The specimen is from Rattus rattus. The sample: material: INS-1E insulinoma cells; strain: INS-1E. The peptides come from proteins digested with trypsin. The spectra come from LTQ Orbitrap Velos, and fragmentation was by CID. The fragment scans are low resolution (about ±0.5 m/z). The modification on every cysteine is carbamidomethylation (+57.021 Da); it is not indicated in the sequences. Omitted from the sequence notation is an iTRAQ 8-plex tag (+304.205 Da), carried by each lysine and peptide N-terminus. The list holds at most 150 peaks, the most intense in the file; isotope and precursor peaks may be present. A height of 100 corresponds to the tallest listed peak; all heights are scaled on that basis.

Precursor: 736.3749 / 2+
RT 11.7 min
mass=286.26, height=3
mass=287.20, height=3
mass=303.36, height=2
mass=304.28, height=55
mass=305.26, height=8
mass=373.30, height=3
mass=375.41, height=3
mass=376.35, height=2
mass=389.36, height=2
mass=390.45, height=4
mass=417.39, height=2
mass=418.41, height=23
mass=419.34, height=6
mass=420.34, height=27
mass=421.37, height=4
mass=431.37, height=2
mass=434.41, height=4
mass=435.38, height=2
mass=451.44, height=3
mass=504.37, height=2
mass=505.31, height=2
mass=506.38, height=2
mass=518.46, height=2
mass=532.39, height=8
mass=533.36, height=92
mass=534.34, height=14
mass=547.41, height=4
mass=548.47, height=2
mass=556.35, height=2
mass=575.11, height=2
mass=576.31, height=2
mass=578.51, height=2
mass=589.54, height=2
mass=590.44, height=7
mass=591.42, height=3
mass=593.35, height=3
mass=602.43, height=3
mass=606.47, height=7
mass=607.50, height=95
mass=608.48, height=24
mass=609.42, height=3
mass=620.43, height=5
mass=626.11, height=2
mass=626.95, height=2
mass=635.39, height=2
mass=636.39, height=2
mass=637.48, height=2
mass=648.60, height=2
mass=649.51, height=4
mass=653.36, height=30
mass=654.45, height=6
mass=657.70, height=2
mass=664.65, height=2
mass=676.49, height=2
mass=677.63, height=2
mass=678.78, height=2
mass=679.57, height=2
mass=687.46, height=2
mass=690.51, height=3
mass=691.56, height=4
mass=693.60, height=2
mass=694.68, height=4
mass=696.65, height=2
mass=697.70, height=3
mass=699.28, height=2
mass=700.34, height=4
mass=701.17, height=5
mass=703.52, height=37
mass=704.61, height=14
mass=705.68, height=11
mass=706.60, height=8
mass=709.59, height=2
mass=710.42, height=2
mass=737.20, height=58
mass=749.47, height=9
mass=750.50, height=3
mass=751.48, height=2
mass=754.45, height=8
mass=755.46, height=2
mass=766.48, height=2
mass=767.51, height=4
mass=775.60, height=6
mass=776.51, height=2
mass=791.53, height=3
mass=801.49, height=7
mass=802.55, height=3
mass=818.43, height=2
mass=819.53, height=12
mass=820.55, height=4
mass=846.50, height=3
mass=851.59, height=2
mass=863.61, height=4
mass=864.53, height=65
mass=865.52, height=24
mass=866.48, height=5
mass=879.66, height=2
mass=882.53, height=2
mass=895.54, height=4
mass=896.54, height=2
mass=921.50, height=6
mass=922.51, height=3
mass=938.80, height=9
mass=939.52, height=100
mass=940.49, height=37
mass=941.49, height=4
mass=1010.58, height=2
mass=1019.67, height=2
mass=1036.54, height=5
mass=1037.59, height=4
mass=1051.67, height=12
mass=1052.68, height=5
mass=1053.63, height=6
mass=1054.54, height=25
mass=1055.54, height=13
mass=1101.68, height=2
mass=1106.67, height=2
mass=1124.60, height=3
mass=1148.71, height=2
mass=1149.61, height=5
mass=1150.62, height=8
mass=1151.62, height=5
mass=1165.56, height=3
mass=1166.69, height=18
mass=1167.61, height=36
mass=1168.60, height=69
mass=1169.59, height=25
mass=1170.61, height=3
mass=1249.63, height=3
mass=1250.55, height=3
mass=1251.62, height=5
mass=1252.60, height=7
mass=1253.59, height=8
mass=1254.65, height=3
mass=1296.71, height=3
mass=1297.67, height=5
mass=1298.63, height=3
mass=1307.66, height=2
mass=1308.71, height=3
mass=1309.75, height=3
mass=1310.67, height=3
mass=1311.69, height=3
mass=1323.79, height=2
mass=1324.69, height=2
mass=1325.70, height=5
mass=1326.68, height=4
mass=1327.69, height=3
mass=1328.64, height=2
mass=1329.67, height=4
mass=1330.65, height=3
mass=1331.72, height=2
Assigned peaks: y2-18 286.26 | y2-17 287.20 | y2 304.28 | a1 390.45 | b1 418.41 | b2 533.36 | b2 M+1 534.34 | y4 556.35 | b3 590.44 | b3 M+1 591.42 | y5-18 635.39 | y5-17 636.39 | y5 653.36 | y5 M+1 654.45 | a4 690.51 | y6 754.45 | y6 M+1 755.46 | b5-18 801.49 | b5 819.53 | b5 M+1 820.55 | y8-18 921.50 | y8 939.52 | y8 M+1 940.49 | b7 1053.63 | y9 1054.54 | y9 M+1 1055.54 | b8-18 1150.62 | b8 1168.60 | b8 M+1 1169.59 | b9 1297.67 | b9 M+1 1298.63
Assignment: LDGQTPHDER
Confidence: 0.99
Modifications: only the fixed ones; Calculated monoisotopic mass: 1470.7370 Da; Mass error: -1.2 ppm; Bond coverage: 9 of 9; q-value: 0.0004; Measured neutral mass: 1470.735 Da; Stretches of unproven order: none